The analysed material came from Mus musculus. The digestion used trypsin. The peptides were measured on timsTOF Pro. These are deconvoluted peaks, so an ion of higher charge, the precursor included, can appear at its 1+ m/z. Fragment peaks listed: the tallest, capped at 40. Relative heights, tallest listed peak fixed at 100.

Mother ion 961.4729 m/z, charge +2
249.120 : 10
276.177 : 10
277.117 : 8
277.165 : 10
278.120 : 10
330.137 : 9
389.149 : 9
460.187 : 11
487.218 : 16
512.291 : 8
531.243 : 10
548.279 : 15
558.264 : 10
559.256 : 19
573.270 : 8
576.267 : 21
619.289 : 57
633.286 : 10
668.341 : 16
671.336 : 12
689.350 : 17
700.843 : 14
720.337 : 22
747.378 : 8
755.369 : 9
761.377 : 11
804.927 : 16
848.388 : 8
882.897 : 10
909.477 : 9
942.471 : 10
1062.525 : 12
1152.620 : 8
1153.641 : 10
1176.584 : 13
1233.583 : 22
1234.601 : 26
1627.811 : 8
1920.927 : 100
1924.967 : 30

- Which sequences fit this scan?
  EFVEAIGNTLQTPMDTR
ID confidence: confident

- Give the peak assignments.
  a2 (249.120) | b2 (277.117) | b4-H2O (487.218) | b5-H2O (558.264) | b5 (576.267) | y5 (619.289) | b6-H2O (671.336) | b6 (689.350) | y13-NH3++ (700.843) | y6 (720.337) | y7 (848.388) | y9 (1062.525) | y10 (1176.584) | y11 (1233.583) | y15-H2O (1627.811)

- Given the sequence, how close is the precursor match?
  Referenced to the computed m/z of 961.4698, the error is +3.2 ppm.